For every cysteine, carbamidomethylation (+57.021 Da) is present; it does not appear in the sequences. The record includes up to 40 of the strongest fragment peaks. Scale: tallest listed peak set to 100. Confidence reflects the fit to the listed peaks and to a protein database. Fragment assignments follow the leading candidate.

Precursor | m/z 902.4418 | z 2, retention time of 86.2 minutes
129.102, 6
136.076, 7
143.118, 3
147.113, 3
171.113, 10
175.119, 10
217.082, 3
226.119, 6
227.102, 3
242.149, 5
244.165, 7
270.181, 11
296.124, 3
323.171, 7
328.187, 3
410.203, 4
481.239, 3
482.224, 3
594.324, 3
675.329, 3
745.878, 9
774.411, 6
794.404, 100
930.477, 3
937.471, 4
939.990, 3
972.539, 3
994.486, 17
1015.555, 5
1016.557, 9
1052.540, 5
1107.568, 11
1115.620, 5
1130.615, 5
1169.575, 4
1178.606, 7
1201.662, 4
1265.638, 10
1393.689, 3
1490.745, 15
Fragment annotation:
136.076 → imm(Y)
143.118 → internal-LG-CO
171.113 → internal-LG
175.119 → y1
217.082 → b2
226.119 → internal-PQ
242.149 → internal-ALG
296.124 → b3-H2O
323.171 → internal-PPQ
410.203 → internal-PPQS
481.239 → internal-PPQSA
594.324 → internal-PPQSAL
675.329 → y5
745.878 → y13++
794.404 → y14++
937.471 → y7
994.486 → y8
1107.568 → y9
1178.606 → y10
1265.638 → y11
1393.689 → y12
1490.745 → y13
Top hit: DTPPQSALGYVEELER
Conf.: firm, 99%
Theoretical neutral mass: 1802.8687 Da
Mass error: +0.2 ppm
Matched intensity: 74%
Taxon: Myxococcus xanthus
Neutral mass: 1802.869 Da
Order not fixed by the main ion series: D1-T2, Y10-V11, E12-E15

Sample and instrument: The sample was sourced from Myxococcus xanthus DK 1622. Conditions of this sample: strain: DK1622 derivative. The enzyme used for digestion was trypsin. The data come from Q Exactive.